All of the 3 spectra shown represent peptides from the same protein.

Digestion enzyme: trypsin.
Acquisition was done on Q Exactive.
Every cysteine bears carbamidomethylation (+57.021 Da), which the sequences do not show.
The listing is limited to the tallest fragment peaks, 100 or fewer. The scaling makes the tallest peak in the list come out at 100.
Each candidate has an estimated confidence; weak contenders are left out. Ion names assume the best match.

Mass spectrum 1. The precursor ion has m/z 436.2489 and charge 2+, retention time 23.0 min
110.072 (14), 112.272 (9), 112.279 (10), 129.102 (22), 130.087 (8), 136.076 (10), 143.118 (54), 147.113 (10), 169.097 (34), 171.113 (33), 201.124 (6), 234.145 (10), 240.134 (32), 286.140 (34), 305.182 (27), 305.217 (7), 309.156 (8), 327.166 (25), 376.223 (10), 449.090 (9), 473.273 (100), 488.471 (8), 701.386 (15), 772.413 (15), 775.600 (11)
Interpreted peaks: 129.10 is y1-H2O, 130.09 is y1-NH3, 143.12 is a2, 147.11 is y1, 169.10 is int PA, 171.11 is b2, 234.15 is y2, 240.13 is int PAA, 286.14 is b3, 305.18 is y3, 327.17 is int PAAS, 376.22 is y4, 473.27 is y5, 701.39 is y7
Interpretation: VADIPAASK, very strong, 99%

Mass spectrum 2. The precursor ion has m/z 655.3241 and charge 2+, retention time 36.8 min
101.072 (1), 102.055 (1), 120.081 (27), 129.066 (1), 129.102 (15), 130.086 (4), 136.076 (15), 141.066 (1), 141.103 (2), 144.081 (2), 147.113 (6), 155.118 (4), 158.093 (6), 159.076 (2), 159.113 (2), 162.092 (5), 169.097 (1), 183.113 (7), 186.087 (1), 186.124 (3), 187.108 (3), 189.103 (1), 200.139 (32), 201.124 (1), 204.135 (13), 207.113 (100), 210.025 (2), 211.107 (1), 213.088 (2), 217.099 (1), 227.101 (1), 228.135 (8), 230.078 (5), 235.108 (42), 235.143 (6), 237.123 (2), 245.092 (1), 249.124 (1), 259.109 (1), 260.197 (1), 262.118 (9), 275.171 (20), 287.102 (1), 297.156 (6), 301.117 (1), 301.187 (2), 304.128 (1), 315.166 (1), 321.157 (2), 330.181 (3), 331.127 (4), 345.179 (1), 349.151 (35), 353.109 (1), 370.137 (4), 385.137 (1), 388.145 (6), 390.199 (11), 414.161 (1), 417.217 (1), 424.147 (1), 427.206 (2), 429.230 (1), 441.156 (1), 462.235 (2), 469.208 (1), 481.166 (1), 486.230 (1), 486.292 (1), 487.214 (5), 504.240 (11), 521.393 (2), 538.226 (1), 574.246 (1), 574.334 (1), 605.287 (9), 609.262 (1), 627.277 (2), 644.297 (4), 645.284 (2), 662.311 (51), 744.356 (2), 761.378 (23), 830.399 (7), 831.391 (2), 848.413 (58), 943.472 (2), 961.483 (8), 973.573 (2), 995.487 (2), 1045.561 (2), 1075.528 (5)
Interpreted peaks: 101.07 is int AG-CO, 120.08 is F immonium, 129.07 is int AG, 129.10 is y1-H2O, 130.09 is y1-NH3, 141.07 is int GT-H2O, 147.11 is y1, 159.08 is int GT, 183.11 is int IS-H2O, 186.12 is y2-H2O, 187.11 is y2-NH3, 200.14 is int NI-CO, 201.12 is int IS, 204.14 is y2, 207.11 is a2, 217.10 is b2-H2O, 228.14 is int NI, 230.08 is int ND, 235.11 is b2, 262.12 is int FN, 275.17 is y3, 297.16 is int NIS-H2O, 301.12 is int NDA, 315.17 is int NIS, 321.16 is a3, 331.13 is int TND, 345.18 is int SVGT, 349.15 is b3, 388.15 is int GTND, 390.20 is y4, 462.24 is b4, 486.23 is y5-H2O, 487.21 is y5-NH3, 504.24 is y5, 605.29 is y6, 644.30 is y7-H2O, 645.28 is y7-NH3, 662.31 is y7, 744.36 is y8-NH3, 761.38 is y8, 830.40 is y9-H2O, 831.39 is y9-NH3, 848.41 is y9, 961.48 is y10, 1075.53 is y11
Interpretation: SFNISVGTNDAGK, very strong, 99%

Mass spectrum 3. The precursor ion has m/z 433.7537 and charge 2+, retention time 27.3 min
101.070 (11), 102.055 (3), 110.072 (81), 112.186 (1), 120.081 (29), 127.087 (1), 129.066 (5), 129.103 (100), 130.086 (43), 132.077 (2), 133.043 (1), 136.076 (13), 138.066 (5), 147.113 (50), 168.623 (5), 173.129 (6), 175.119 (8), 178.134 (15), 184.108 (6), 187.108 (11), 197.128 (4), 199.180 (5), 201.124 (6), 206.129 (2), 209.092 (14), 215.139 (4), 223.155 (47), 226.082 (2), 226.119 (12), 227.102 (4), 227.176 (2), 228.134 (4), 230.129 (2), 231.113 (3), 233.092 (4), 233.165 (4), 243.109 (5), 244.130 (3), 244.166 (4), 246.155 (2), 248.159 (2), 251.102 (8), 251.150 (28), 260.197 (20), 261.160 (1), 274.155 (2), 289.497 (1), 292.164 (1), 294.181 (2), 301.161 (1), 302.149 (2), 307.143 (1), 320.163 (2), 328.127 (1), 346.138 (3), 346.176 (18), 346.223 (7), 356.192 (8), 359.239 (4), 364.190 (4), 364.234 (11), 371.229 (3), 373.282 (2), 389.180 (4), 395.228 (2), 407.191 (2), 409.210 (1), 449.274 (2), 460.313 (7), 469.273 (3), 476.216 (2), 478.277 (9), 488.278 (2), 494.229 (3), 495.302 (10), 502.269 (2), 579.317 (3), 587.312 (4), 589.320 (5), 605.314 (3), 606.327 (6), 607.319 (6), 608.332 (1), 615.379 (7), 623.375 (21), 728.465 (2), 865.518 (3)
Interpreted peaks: 129.10 is y1-H2O, 130.09 is y1-NH3, 136.08 is Y immonium, 147.11 is y1, 226.12 is b2-H2O, 227.10 is b2-NH3, 244.13 is b2, 260.20 is y2, 346.18 is int YSL-H2O, 364.19 is int YSL, 373.28 is y3, 389.18 is b3-H2O, 407.19 is b3, 460.31 is y4, 476.22 is b4-H2O, 494.23 is b4, 579.32 is a5, 607.32 is b5, 623.38 is y5
Interpretation: DKYSLIK, very strong, 99%
Probable co-eluting peptide: HIINQIK [z=2] - 251.15 is b2, 364.23 is b3, 478.28 is b4, 615.38 is y5, 728.47 is y6

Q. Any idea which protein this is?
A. Permease (TPE_0315, S6A2M7, Treponema pedis).

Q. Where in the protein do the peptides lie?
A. VADIPAASK (87-95), SFNISVGTNDAGK (128-140), DKYSLIK (304-310).

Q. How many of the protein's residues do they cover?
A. covered=29; length=332 residues; coverage=9%